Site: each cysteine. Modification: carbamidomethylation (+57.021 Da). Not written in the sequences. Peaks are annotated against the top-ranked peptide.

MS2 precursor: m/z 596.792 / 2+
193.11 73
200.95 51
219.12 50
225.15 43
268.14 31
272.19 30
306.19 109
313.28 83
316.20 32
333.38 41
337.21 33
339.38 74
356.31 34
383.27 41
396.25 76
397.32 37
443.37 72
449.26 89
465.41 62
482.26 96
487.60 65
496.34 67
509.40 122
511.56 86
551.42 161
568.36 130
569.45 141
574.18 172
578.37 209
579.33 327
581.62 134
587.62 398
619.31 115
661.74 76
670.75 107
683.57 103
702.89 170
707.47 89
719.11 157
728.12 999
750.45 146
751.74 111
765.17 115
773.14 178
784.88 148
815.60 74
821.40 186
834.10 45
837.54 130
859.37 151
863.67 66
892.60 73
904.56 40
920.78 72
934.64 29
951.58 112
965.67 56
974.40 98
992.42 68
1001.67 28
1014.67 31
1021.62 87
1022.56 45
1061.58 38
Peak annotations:
219.12 y2 +SL
619.31 y6
750.45 y7 +M
992.42 y9 +EI
443.37 b4
574.18 b5 +M
859.37 b8 +DGI
974.40 b9 +D
1061.58 b10 +S
316.20 y3-H2O
728.12 b7-H2O
587.62 precursor-H2O 2+
First choice: TVEIMDGIDSL
Posterior probability: 99%
Calculated monoisotopic mass: 1191.5693 Da; Share of listed intensity explained: 33%; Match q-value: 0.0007; Source protein: 4-hydroxybenzoyl-CoA thioesterase (NWMN_1264, A0A0H3KG99); Taxon: Staphylococcus aureus; Measured neutral mass: 1191.569 Da; Order not fixed by the main ion series: T1-V2, E3-I4, D6-I8

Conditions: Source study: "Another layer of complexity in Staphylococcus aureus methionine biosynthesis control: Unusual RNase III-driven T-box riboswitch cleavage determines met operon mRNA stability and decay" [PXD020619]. The sample was obtained from Staphylococcus aureus subsp. aureus str. Newman. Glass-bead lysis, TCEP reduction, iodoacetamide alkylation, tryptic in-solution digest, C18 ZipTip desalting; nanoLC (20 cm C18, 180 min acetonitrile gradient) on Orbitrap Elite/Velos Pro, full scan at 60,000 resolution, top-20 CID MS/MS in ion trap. Sample conditions: strain: Newman; material: cells; medium: chemically defined medium without methionine; treatment: methionine addition after methionine deprivation; dose: 10 mM methionine. Digested with trypsin. Fragment tolerance: 0.5 m/z.